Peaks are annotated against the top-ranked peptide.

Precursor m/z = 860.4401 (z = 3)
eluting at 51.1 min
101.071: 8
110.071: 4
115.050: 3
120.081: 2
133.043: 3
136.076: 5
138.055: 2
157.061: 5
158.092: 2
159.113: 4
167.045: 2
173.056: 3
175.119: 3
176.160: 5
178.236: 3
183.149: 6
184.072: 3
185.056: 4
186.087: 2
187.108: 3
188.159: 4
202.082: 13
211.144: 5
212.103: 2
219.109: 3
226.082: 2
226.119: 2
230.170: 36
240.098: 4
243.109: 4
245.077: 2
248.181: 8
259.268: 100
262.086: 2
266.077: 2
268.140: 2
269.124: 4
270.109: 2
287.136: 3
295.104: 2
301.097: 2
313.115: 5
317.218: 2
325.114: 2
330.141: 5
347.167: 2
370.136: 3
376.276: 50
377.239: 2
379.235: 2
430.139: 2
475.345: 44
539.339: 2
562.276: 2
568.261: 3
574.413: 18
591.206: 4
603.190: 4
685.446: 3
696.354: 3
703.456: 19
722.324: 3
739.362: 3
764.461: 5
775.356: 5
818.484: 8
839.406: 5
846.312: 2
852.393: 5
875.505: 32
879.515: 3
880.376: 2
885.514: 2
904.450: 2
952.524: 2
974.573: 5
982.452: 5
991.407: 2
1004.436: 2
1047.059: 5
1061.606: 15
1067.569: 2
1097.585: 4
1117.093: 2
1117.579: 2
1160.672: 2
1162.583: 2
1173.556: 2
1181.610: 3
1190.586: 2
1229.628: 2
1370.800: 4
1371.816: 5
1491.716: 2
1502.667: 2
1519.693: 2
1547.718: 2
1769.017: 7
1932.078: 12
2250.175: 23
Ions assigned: y1 at 376.276, y2 at 475.345, y3 at 574.413, y4 at 703.456, y5 at 818.484, y6 at 875.505, y7 at 974.573, y8 at 1061.606, y9 at 1160.672, y11 at 1370.800, y14 at 1769.017, y15 at 1932.078, y18 at 2250.175, b2 at 202.082, b3 at 330.141, y4-H2O at 685.446, b2-H2O at 184.072, b2-NH3 at 185.056, b3-NH3 at 313.115, b4-NH3 at 370.136, int QG-CO at 158.092, int VS-CO at 159.113, int GD at 173.056, int PI-CO at 183.149, int QG at 186.087, int VS at 187.108, int PI at 211.144, int NQ at 243.109, int DE at 245.077, int TC(+57.02) at 262.086, int QGT-H2O at 269.124, int QGT at 287.136, int YNQR at 562.276, Q immonium at 101.071, C(cam) immonium at 133.043, Y immonium at 136.076, tag ion at 230.170
Peptide: SNQGTC(+57.02)YNQRPIVSVGDEVVK(+229.16) - very high
Modifications: carbamidomethylation on C6 and a TMT 6/10/11-plex tag on K21 | Calculated mass: 2578.3012 Da | Share of listed intensity explained: 57% | Bond coverage: 14 of 20 | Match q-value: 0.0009 | Protein match: DNA-directed RNA polymerase subunit beta (rpoB, P37870) | Residues: 718-738 | Observed mass: 2578.298 Da | Order not shown by the fragments: S1-N2, G4-C6, N8-R10, P11-I12

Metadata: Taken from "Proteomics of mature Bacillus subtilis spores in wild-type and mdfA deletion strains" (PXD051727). Sample origin: Bacillus subtilis PY79. The sample: strain: PY79; material: mature spores; extract: high pH reversed-phase peptide fraction; fraction: 2. Proteins were subjected to digestion with trypsin. What were the spectra measured on? Orbitrap Fusion.